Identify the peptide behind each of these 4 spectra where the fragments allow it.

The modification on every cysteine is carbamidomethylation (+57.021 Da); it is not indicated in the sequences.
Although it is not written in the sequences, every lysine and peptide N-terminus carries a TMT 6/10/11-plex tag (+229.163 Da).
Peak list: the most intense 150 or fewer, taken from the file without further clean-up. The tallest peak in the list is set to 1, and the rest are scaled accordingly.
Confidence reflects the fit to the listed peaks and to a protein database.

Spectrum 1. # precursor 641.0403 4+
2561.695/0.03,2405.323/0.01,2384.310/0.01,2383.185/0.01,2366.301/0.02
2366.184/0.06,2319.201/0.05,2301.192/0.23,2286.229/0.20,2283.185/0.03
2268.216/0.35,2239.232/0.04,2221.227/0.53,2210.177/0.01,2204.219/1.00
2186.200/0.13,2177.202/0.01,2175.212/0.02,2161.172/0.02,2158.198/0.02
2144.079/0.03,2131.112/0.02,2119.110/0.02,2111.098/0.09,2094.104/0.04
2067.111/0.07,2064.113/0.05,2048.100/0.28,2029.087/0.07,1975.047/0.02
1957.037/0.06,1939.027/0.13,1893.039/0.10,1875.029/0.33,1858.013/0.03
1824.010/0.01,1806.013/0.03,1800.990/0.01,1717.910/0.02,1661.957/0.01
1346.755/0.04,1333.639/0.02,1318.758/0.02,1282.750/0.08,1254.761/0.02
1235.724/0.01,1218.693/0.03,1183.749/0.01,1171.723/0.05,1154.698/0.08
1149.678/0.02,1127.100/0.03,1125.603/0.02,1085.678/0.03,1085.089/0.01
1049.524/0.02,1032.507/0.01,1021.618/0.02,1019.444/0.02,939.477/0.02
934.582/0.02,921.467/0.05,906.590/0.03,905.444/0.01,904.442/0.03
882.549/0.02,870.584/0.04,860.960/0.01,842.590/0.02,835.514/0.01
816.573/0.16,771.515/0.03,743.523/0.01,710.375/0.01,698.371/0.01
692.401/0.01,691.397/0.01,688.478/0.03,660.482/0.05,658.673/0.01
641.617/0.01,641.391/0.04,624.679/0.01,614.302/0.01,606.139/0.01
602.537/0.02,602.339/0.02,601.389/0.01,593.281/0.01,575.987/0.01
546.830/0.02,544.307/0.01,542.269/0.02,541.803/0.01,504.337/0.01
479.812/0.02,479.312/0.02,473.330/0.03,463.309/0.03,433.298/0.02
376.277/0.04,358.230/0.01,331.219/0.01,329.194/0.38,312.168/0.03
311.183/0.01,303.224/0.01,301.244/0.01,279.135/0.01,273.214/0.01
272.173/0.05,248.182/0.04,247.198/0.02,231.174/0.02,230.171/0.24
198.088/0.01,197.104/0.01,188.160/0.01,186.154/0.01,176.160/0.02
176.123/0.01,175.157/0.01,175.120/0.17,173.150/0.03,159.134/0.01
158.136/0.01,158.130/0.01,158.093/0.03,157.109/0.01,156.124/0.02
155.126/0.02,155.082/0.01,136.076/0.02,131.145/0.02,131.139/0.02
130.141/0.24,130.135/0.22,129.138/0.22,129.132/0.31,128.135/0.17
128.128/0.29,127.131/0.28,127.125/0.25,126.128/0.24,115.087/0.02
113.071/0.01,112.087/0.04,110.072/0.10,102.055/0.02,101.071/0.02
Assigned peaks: 175.120 is y1+, 329.194 is y3+, 331.219 is b1+, 688.478 is b2+, 835.514 is b3+, 934.582 is b4+, 1021.618 is b5+, 1149.678 is b6+, 157.109 is y1-H2O+, 158.093 is y1-NH3+, 311.183 is y3-H2O+, 312.168 is y3-NH3+, 542.269 is y6-H3PO4+, 698.371 is y7-H3PO4+, 1019.444 is y10-H3PO4+, 771.515 is b3-CH4SO+, 870.584 is b4-CH4SO+, 1085.678 is b6-CH4SO+, 1218.693 is b7-H3PO4+, 1346.755 is b8-H3PO4+, 303.224 is a1+, 660.482 is a2+, 906.590 is a4+, 101.071 is immonium Q, 112.087 is immonium R-NH3, 230.171 is whole tag, 126.128 is reporter, 127.125 is reporter, 127.131 is reporter, 128.128 is reporter, 128.135 is reporter, 129.132 is reporter, 129.138 is reporter, 130.135 is reporter, 130.141 is reporter, 131.139 is reporter, 131.145 is reporter, 176.123 is y1+ 13C, 231.174 is whole tag 13C
Sequence: TKM[+15.9949]VSQS[+79.9663]QPGS[+79.9663]RSGS[+79.9663]PGR
Chance of being right: 65%
Alternative assignments: TKM[+15.9949]VSQS[+79.9663]QPGSRS[+79.9663]GS[+79.9663]PGR (10%); TKM[+15.9949]VSQS[+79.9663]QPGS[+79.9663]RS[+79.9663]GSPGR (10%)
Localization is not certain.
Organism: Homo sapiens

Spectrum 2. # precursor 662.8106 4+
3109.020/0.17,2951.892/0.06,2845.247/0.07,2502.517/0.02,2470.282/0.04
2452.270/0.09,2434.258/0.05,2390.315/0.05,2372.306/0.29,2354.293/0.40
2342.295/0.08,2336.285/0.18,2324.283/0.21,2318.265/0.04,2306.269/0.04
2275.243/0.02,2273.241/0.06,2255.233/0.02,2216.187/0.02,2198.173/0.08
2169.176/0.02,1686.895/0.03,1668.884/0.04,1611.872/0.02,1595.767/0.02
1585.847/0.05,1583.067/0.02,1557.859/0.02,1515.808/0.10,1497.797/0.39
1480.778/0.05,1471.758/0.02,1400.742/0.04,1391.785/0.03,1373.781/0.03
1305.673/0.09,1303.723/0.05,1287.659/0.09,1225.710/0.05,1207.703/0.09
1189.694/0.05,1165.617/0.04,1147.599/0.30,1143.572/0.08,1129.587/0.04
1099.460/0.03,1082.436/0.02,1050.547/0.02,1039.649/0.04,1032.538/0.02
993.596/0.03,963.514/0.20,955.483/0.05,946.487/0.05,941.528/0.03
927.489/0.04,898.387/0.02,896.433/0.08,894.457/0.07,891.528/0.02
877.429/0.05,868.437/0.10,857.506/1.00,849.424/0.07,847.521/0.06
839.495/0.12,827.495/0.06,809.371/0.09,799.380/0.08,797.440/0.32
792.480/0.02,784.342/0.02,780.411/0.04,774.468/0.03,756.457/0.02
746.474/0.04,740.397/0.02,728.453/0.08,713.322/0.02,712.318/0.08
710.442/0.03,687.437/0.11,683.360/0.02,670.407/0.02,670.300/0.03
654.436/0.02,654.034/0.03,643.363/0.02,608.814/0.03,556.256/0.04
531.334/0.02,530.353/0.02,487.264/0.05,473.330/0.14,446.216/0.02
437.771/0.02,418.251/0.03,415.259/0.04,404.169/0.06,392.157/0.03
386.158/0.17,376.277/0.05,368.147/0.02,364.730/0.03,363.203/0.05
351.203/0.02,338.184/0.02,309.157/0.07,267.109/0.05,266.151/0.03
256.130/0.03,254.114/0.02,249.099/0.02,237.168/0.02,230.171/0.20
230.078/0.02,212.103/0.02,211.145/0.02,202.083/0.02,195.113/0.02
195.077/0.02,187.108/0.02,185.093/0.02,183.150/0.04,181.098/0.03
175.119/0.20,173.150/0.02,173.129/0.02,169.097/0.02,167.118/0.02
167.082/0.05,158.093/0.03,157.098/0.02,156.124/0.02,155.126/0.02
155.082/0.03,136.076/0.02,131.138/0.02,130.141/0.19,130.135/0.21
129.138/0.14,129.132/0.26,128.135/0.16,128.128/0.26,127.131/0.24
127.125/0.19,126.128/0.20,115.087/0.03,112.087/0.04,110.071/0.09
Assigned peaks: 175.119 is y1+, 487.264 is y4+, 643.363 is y5+, 797.440 is y7+, 418.251 is b2+, 531.334 is b3+, 687.437 is b4+, 774.468 is b5+, 955.483 is b6+, 1165.617 is b8+, 158.093 is y1-NH3+, 683.360 is y6-NH3+, 780.411 is y7-NH3+, 963.514 is y9-H3PO4+, 1050.547 is y10-H3PO4+, 1595.767 is y15-H3PO4+, 670.407 is b4-NH3+, 756.457 is b5-H2O+, 857.506 is b6-H3PO4+, 1305.673 is b10-H3PO4+, 746.474 is a5+, 927.489 is a6+, 392.157 is int T[+79.9663]PL, 112.087 is immonium R-NH3, 230.171 is whole tag, 126.128 is reporter, 127.125 is reporter, 127.131 is reporter, 128.128 is reporter, 128.135 is reporter, 129.132 is reporter, 129.138 is reporter, 130.135 is reporter, 130.141 is reporter, 131.138 is reporter
Sequence: STLRST[+79.9663]PLAS[+79.9663]PSPS[+79.9663]PGRSPQR
Chance of being right: 75%
Alternative assignments: STLRST[+79.9663]PLASPS[+79.9663]PS[+79.9663]PGRSPQR (15%); STLRST[+79.9663]PLAS[+79.9663]PS[+79.9663]PSPGRSPQR (10%)
Localization is not certain.
Organism: Homo sapiens

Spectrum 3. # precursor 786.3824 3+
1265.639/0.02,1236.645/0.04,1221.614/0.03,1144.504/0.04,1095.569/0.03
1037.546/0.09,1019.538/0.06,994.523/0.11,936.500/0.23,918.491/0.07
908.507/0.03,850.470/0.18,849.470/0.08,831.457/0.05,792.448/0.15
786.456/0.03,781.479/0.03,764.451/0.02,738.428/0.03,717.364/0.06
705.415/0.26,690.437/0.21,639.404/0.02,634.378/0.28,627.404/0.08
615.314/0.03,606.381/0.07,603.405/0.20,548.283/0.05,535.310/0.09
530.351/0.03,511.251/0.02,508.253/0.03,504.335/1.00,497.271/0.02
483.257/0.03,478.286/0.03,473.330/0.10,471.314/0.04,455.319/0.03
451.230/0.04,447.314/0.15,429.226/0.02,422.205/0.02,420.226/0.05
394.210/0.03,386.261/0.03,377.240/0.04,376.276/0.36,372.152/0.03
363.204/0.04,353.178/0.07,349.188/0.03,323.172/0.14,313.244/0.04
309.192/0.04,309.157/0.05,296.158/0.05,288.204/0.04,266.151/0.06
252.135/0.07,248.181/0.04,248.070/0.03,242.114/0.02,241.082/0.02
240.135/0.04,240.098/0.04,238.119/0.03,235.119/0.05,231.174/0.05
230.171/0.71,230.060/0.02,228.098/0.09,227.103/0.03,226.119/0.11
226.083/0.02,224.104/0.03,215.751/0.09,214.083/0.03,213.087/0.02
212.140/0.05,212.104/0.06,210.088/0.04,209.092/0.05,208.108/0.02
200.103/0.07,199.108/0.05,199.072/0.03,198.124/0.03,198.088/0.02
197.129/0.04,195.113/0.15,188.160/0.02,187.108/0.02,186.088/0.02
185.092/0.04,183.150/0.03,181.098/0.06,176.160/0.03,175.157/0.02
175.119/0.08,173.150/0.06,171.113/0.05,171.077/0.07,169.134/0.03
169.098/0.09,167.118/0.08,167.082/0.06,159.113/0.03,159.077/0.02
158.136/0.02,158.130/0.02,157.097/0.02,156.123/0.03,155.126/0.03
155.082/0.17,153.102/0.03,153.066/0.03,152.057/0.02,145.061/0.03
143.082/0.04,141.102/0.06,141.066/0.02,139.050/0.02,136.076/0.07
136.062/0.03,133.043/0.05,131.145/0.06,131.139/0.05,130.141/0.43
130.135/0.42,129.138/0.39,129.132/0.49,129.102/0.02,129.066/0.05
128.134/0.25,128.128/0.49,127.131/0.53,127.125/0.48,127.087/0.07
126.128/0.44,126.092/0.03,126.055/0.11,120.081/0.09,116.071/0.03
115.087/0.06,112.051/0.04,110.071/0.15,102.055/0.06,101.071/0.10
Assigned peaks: 376.276 is y1+, 447.314 is y2+, 504.335 is y3+, 603.405 is y4+, 690.437 is y5+, 850.470 is y6+, 994.523 is y8+, 1095.569 is y9+, 548.283 is y9++, 377.240 is b1+, 478.286 is b2+, 535.310 is b3+, 634.378 is b4+, 705.415 is b5+, 792.448 is b6+, 849.470 is b7+, 936.500 is b8+, 1037.546 is b9+, 1221.614 is y11-H3PO4+, 831.457 is b7-H2O+, 918.491 is b8-H2O+, 1019.538 is b9-H2O+, 606.381 is a4+, 764.451 is a6+, 908.507 is a8+, 101.071 is int GA-CO, 129.066 is int GA, 129.102 is int GV-CO, 141.066 is int TG-H2O, 145.061 is int SG, 157.097 is int GV, 159.077 is int TG, 159.113 is int SV-CO, 169.098 is int SV-H2O, 171.113 is int VA, 187.108 is int SV, 230.060 is int SC-H2O, 248.070 is int SC, 120.081 is immonium F, 133.043 is immonium C(cam), 230.171 is whole tag, 126.128 is reporter, 127.125 is reporter, 127.131 is reporter, 128.128 is reporter, 128.134 is reporter, 129.132 is reporter, 129.138 is reporter, 130.135 is reporter, 130.141 is reporter, 131.139 is reporter, 131.145 is reporter, 231.174 is whole tag 13C
Sequence: FTGVASGSTGS[+79.9663]TGSCSVGAK isolated at M+1
Chance of being right: 90%
Alternative assignments: FTGVASGSTGST[+79.9663]GSCSVGAK isolated at M+1 (5%)
Localization is not certain.
Modified residues: phosphorylation on S11 | Molecular formula: C89[13C]8H161N24[15N]2O37PS | Theoretical neutral mass: 2355.1183 Da | Organism: Homo sapiens

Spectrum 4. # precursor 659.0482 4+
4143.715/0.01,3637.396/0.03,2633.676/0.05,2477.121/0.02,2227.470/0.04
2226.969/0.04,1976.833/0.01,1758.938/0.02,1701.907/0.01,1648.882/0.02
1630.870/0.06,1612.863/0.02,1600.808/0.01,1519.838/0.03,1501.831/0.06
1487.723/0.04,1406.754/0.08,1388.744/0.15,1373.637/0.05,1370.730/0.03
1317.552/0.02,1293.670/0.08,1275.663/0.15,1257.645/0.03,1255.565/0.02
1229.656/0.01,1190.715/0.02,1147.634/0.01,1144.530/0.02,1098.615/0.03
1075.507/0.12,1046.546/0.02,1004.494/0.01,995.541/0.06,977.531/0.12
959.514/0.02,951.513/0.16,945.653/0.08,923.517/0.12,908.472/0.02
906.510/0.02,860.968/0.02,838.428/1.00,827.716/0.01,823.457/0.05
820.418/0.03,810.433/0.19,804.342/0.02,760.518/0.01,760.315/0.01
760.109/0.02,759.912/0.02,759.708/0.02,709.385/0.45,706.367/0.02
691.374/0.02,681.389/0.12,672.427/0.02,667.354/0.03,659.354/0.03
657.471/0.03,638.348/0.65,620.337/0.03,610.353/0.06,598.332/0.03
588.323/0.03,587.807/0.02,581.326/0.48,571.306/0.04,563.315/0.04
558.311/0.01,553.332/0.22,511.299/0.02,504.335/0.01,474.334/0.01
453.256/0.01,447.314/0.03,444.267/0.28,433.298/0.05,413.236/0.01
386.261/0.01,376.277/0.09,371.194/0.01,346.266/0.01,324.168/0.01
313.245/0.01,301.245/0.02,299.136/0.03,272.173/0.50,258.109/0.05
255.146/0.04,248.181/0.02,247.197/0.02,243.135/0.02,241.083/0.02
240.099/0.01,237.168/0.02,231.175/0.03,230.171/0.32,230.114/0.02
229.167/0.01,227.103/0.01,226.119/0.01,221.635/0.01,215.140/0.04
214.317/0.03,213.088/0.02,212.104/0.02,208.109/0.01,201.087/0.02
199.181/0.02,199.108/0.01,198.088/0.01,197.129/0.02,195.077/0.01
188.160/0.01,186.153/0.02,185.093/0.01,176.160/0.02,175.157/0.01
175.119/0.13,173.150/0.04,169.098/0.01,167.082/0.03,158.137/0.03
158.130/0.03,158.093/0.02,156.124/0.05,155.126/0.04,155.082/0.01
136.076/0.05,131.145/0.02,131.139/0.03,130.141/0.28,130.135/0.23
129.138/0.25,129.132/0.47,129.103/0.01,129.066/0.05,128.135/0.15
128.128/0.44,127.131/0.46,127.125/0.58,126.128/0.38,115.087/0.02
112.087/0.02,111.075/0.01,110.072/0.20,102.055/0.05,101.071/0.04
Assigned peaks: 175.119 is y1+, 272.173 is y2+, 444.267 is b2+, 581.326 is b3+, 638.348 is b4+, 709.385 is b5+, 838.428 is b6+, 951.513 is b7+, 158.093 is y1-NH3+, 255.146 is y2-NH3+, 511.299 is y5-H3PO4+, 598.332 is y6-H3PO4+, 995.541 is y10-H3PO4+, 1075.507 is y10-H2O+, 563.315 is b3-H2O+, 620.337 is b4-H2O+, 691.374 is b5-H2O+, 820.418 is b6-H2O+, 1147.634 is b9-H3PO4+, 301.245 is a1+, 553.332 is a3+, 610.353 is a4+, 681.389 is a5+, 810.433 is a6+, 923.517 is a7+, 129.066 is int GA, 155.082 is int PG, 201.087 is int AE, 215.140 is int EI-CO, 240.099 is int GAE-H2O, 243.135 is int EI, 258.109 is int GAE, 371.194 is int GAEI, 101.071 is immonium Q, 102.055 is immonium E, 110.072 is immonium H, 112.087 is immonium R-NH3, 230.171 is whole tag, 126.128 is reporter, 127.125 is reporter, 127.131 is reporter, 128.128 is reporter, 128.135 is reporter, 129.132 is reporter, 129.138 is reporter, 130.135 is reporter, 130.141 is reporter, 131.139 is reporter, 131.145 is reporter, 111.075 is immonium H 13C, 231.175 is whole tag 13C
Sequence: VDHGAEIIT[+79.9663]QS[+79.9663]PGRSSVAS[+79.9663]PR
Chance of being right: 70%
Alternative assignments: VDHGAEIITQS[+79.9663]PGRS[+79.9663]SVAS[+79.9663]PR (20%); VDHGAEIIT[+79.9663]QSPGRS[+79.9663]SVAS[+79.9663]PR (5%)
Localization is not certain.
Organism: Homo sapiens

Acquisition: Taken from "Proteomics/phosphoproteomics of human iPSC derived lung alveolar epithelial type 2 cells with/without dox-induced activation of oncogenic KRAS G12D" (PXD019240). The origin of the sample is Homo sapiens. The proteins underwent trypsin digestion. The mass spectrometer was Q Exactive HF-X. Peaks come from MaxQuant's processed lists, in which most multiply charged fragments are given as 1+.